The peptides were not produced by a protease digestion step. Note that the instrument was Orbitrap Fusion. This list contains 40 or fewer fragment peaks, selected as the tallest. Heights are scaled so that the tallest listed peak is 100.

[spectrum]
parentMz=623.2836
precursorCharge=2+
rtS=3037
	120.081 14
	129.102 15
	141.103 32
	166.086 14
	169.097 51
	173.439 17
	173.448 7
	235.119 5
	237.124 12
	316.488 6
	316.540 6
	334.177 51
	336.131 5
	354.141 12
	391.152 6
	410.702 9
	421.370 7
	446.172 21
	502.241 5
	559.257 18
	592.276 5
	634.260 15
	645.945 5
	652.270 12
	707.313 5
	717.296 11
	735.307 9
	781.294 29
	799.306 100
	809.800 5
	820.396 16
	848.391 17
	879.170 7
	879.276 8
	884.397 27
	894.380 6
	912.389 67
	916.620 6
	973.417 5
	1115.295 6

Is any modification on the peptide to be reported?
Yes. Present: oxidation on M7.

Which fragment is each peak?
imm F (120.081); internal PA-CO (141.103); y1 (166.086); internal PA (169.097); internal HP (235.119); y2 (237.124); y3 (334.177); b3-H2O (336.131); b3 (354.141); b7-H2O²⁺ (391.152); internal PNSM[+15.9949] (446.172); internal PNSM[+15.9949]I (559.257); b6-H2O (634.260); b6 (652.270); b7-CH4SO (735.307); b7-H2O (781.294); b7 (799.306); b8-CH4SO (848.391); a8 (884.397); b8-H2O (894.380); b8 (912.389)

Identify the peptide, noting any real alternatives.
1. SEHPNSM[+15.9949]IPAF (confident, 99%)

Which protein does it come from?
Lipopolysaccharide-responsive and beige-like anchor protein (LRBA, P50851), residues 705 to 715.

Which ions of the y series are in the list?
y1, y2 and y3.